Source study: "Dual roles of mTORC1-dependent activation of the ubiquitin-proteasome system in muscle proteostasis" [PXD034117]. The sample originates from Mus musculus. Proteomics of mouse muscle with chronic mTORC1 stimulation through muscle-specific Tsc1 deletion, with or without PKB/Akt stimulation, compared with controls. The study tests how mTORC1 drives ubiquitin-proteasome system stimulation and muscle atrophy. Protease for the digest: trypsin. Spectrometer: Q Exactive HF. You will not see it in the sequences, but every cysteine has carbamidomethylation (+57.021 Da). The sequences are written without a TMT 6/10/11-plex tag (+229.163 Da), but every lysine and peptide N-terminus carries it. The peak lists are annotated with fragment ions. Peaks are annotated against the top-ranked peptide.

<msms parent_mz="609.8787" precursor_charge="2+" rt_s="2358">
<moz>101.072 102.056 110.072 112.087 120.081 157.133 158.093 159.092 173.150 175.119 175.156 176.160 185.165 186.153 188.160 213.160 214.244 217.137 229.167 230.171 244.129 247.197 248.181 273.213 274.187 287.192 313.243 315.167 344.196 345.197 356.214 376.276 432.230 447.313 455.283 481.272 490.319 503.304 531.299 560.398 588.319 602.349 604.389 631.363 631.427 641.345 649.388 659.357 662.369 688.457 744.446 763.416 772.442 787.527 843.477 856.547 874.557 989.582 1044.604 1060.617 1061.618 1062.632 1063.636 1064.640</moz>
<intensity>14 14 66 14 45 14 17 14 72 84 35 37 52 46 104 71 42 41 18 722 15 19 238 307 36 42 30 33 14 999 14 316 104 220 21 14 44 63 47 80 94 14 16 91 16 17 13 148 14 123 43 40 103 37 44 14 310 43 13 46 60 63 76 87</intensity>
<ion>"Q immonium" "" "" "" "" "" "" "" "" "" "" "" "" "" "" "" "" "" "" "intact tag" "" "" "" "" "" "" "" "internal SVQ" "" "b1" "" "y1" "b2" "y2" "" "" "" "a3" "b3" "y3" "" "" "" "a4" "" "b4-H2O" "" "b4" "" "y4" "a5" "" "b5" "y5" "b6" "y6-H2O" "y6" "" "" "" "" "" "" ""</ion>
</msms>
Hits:
1) DSVQLAK - 50%
2) DSVQALK - 20%
3) something unlisted - 30%
These differ by one swap of neighbours.